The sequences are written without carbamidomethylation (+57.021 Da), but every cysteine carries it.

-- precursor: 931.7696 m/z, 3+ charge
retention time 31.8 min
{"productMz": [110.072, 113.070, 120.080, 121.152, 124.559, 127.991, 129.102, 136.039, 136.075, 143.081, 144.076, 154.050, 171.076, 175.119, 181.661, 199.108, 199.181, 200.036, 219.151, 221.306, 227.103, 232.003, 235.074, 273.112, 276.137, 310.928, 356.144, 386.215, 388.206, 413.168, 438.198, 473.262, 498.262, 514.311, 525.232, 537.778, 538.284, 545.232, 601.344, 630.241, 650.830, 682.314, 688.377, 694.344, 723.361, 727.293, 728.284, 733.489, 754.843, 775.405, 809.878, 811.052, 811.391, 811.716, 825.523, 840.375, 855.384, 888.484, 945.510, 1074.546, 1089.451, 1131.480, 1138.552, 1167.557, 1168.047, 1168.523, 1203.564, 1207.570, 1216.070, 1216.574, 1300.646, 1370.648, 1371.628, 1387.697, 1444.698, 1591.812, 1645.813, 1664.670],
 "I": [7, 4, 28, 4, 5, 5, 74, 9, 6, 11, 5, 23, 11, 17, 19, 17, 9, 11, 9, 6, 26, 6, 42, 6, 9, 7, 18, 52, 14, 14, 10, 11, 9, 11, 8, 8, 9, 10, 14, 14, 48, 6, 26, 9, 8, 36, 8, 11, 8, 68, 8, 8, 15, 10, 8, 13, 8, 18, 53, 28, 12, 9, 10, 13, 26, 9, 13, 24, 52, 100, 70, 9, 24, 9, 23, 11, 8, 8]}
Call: SM(ox)KPPGGESSDLFGSPEEGISSSKPNR, probability 99%
Theoretical neutral mass: 2792.2923 Da
Precursor mass error: -1.9 ppm
Precursor neutral mass: 2792.287 Da
Identified fragments:
175.12  y1
386.22  y3
514.31  y4
601.34  y5
688.38  y6
775.41  y7
388.21  y7(2+)
888.48  y8
945.51  y9
473.26  y9(2+)
1074.55  y10
537.78  y10(2+)
1300.65  y12
650.83  y12(2+)
1387.70  y13
694.34  y13(2+)
1444.70  y14
1167.56  y23(2+)
1216.07  y24(2+)
811.05  y24(3+)
235.07  b2
1089.45  b11
545.23  b11(2+)
1370.65  y13-NH3
1207.57  y24-NH3(2+)
171.08  b2-CH4SO
1131.48  b23-H2O(2+)
199.11  internal PE-CO
227.10  internal PE
276.14  internal M(ox)K
356.14  internal PEE
413.17  internal PEEG
438.20  internal PPGGE
525.23  internal PPGGES
120.08  F immonium
538.28  y10(2+)+i
811.39  y24(3+)+i
1216.57  y24(2+)+i

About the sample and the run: In terms of species, the sample is from Mus musculus. Sample conditions: material: keratinocytes; genotype: Cre-inducible TurboID-MAP3K1 transgenic. Digested with trypsin. Acquisition details: instrument Orbitrap Eclipse, fragmentation HCD.